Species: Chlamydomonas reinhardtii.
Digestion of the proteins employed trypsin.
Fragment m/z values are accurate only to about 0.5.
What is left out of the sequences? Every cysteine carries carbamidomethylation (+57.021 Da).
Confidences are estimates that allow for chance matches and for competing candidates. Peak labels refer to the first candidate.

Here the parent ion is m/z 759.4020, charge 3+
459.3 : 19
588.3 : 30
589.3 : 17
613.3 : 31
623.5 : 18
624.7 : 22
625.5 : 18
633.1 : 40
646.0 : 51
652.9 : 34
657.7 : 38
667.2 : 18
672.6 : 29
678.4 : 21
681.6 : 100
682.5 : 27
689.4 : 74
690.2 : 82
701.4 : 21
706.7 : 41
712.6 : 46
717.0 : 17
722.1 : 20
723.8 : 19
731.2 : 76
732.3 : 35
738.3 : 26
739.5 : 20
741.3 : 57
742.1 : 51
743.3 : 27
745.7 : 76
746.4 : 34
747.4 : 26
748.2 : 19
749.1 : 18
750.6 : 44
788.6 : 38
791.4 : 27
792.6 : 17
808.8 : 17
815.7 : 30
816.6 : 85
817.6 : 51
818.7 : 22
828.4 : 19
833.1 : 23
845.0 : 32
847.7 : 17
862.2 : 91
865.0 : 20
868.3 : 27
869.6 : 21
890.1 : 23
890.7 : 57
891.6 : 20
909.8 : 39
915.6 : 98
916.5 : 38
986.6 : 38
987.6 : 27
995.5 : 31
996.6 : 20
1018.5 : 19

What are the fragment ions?
459.3 → y4
588.3 → y5
701.4 → y6
816.6 → y7
915.6 → y8
986.6 → y9
678.4 → y20+++
623.5 → b5
890.7 → b8
1018.5 → b10
646.0 → b13++
681.6 → b14++
731.2 → b15++
788.6 → b16++
845.0 → b17++
909.8 → b18++
817.6 → y7 iso1
916.5 → y8 iso1
987.6 → y9 iso1

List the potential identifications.
IMIHQPLGGASGQAVDIEIQAK (99%)